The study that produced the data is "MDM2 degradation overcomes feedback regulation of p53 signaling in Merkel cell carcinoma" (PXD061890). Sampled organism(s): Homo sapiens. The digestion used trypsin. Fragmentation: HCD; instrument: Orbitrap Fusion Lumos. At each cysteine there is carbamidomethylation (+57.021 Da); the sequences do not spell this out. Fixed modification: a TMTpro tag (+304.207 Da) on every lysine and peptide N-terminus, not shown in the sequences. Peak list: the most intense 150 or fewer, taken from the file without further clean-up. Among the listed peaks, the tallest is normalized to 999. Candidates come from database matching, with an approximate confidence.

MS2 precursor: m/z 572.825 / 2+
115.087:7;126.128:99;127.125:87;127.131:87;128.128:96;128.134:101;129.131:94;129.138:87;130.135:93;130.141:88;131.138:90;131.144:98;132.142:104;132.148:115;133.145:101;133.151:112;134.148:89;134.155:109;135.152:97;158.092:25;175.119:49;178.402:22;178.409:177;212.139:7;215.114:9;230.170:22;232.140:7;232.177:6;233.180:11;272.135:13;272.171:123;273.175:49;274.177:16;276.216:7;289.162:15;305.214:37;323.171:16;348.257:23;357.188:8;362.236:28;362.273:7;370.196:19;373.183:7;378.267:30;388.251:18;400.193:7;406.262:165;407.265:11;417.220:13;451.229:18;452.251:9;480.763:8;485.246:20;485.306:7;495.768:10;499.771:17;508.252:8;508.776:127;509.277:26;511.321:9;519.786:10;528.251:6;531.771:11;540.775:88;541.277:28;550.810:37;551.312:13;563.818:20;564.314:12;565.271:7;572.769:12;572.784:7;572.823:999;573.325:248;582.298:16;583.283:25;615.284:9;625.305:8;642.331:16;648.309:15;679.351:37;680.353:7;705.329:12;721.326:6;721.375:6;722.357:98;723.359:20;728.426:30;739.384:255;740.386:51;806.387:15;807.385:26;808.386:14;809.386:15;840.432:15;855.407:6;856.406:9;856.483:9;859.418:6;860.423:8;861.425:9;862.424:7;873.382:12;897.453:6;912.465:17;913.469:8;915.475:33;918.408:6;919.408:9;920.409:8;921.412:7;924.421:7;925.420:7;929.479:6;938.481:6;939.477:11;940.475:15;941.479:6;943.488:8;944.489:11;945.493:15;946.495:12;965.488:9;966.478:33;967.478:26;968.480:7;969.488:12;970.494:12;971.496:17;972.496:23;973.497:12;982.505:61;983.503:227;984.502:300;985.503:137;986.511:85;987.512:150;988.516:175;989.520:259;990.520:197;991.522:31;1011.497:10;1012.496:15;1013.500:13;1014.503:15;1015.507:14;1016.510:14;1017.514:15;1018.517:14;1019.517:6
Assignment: TPPQQGGR (very high)
Theoretical neutral mass: 1143.6321 Da; Backbone bonds with an ion: 6 of 7; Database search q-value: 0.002; Species: Homo sapiens; Residues the ladder does not order: P3-Q4
Interpreted peaks:
m/z 126.13: reporter
m/z 127.13: reporter
m/z 127.13: reporter
m/z 128.13: reporter
m/z 128.13: reporter
m/z 129.13: reporter
m/z 129.14: reporter
m/z 130.14: reporter
m/z 130.14: reporter
m/z 131.14: reporter
m/z 131.14: reporter
m/z 132.14: reporter
m/z 132.15: reporter
m/z 133.15: reporter
m/z 133.15: reporter
m/z 134.15: reporter
m/z 134.16: reporter
m/z 135.15: reporter
m/z 158.09: y1-NH3
m/z 175.12: y1
m/z 215.11: y2-NH3
m/z 232.14: y2
m/z 272.14: y3-NH3
m/z 289.16: y3
m/z 305.21: tag ion
m/z 323.17: internal PPQ
m/z 370.20: y7^2
m/z 378.27: a1
m/z 400.19: y4-NH3
m/z 406.26: b1
m/z 407.27: b1 M+1
m/z 417.22: y4
m/z 451.23: internal PPQQ
m/z 485.31: b2-H2O
m/z 508.25: internal PPQQG
m/z 528.25: y5-NH3
m/z 563.82: p-H2O^2
m/z 565.27: internal PPQQGG
m/z 572.82: p^2
m/z 573.33: p^2 M+1
m/z 625.31: y6-NH3
m/z 642.33: y6
m/z 722.36: y7-NH3
m/z 723.36: y7-NH3 M+1
m/z 728.43: b4
m/z 739.38: y7
m/z 740.39: y7 M+1
m/z 856.48: b5